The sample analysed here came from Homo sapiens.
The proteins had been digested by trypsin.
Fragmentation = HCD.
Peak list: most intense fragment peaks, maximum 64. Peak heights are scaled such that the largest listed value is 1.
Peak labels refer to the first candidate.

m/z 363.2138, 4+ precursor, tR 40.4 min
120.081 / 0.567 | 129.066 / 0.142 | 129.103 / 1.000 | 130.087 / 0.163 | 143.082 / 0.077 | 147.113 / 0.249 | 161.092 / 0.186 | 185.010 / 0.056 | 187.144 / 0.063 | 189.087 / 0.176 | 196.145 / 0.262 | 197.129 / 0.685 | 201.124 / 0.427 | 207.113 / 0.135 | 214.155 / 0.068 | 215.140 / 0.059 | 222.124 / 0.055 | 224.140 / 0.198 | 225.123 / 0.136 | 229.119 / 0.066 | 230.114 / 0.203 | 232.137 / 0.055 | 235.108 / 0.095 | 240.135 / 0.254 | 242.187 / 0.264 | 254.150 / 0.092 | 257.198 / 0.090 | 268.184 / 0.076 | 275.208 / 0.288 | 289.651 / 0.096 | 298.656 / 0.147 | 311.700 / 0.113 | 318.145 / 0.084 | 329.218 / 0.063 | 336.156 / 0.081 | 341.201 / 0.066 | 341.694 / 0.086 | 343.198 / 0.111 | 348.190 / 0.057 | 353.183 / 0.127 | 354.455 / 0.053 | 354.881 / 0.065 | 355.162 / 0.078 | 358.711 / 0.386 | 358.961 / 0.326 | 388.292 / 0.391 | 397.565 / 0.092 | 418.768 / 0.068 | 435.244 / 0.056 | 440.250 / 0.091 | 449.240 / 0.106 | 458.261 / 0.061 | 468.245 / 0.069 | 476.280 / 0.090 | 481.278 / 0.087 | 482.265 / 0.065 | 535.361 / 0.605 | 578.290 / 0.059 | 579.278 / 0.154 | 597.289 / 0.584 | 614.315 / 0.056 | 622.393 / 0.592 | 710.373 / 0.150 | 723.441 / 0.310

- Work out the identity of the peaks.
  y1 +K = 147.113, y2 +K = 275.208, y3 +L = 388.292, y4 +F = 535.361, y4(2+) = 268.184, y5 +S = 622.393, y5(2+) = 311.700, y6 +T = 723.441, y7(2+) +I = 418.768, y8(2+) +D = 476.280, b5 = 614.315, b11(3+) = 435.244, y1-18 = 129.103, y1-17 = 130.087, y2-18 = 257.198, b2-18 = 224.140, b2-17 = 225.123, b3-18 = 353.183, b4-18 = 481.278, b4-17 = 482.265, b5-17 = 597.289, b5-18(2+) = 298.656, b6-17 = 710.373, b8-18(2+) = 449.240, a2 = 214.155, a3 = 343.198, prec-18(4+) = 358.711, prec-17(4+) = 358.961, internal-TS-28 = 161.092, internal-IT-28 = 187.144, internal-TS = 189.087, internal-IT-18 = 197.129, internal-DI-28 = 201.124, internal-SF-28 = 207.113, internal-IT = 215.140, internal-DI = 229.119, internal-SF = 235.108, internal-LK = 242.187, internal-TSF-18 = 318.145, internal-TSF = 336.156, internal-SFL = 348.190, internal-KDIT = 458.261, immonium F = 120.081

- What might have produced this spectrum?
  QIEKDITSFLKK
ID confidence: 99%